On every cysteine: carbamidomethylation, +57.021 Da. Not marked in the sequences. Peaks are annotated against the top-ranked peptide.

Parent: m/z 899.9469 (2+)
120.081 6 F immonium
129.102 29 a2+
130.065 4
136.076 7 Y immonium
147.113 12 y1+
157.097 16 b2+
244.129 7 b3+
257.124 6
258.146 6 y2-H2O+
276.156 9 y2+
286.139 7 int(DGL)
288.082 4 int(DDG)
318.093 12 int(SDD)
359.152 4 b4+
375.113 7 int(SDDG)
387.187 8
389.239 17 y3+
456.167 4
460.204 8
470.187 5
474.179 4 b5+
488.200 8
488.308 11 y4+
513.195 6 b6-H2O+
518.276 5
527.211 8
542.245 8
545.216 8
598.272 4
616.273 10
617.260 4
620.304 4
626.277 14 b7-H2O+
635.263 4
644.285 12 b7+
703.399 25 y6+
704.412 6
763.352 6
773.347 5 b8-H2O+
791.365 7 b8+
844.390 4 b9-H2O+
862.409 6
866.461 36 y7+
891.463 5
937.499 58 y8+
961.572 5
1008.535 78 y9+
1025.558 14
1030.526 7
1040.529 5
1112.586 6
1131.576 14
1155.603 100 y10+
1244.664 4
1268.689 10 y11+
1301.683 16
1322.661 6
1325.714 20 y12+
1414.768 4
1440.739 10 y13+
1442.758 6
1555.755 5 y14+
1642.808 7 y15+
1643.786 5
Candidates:
  GVSDDGLFAAYSQVLEK (very high)
Mods: none
Elemental formula: C80H123N19O28
Calculated mass: 1797.8785 Da
Matched intensity: 72%
Neutral mass: 1797.879 Da
Residues whose order the peaks leave open: G1-V2, S12-Q13

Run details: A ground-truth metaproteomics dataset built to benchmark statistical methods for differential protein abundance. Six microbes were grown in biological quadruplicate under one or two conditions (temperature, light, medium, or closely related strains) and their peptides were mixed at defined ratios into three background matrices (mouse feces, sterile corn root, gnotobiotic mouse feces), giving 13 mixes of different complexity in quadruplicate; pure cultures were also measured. Peptides were produced with trypsin as the protease. Mass spectrometer: Orbitrap Exploris 480. Fragmentation method: HCD.